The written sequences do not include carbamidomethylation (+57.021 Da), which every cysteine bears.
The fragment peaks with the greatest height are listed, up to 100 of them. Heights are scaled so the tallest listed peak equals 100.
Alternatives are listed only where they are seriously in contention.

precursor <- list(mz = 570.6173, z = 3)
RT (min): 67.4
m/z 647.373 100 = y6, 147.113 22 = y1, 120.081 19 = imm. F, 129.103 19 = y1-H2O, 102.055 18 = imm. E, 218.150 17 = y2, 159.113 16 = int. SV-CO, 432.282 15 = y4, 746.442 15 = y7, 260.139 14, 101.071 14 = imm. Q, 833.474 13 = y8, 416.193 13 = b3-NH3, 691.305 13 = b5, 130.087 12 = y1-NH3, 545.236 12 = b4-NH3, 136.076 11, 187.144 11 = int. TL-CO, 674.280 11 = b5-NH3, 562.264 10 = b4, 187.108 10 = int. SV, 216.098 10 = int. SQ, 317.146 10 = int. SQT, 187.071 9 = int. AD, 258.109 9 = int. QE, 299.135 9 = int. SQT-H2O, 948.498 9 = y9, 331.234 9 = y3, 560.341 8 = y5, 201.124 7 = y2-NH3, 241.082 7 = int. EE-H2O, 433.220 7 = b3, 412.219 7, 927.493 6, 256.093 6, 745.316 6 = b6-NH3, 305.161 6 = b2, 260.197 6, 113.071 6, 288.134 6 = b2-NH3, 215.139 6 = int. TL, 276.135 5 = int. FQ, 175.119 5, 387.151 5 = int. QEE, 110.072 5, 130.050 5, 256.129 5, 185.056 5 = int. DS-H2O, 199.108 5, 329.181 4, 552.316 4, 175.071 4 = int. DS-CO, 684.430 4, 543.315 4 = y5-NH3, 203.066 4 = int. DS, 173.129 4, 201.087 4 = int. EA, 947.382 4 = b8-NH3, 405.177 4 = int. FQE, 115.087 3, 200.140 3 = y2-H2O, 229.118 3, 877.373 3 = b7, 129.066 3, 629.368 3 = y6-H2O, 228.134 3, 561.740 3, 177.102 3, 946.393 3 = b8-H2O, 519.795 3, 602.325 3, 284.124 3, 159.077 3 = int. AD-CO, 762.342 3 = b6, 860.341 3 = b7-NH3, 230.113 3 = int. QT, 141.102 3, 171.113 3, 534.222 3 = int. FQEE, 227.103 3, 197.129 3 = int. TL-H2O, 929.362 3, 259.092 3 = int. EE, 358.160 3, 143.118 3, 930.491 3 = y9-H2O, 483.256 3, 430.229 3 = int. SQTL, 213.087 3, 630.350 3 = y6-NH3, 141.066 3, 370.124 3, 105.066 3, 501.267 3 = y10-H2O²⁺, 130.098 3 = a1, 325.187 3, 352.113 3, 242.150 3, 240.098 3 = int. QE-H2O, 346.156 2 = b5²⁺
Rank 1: R[Deamidated]FQEEADSVSQTLAK [0.60]; RFQ[Deamidated]EEADSVSQTLAK [0.40]
Precursor neutral mass: 1708.830 Da

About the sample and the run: The sample material stems from Homo sapiens. Sample details: material: saliva; clinical group: healthy; fraction: 1. The digestion used trypsin. Fragmentation was carried out by HCD.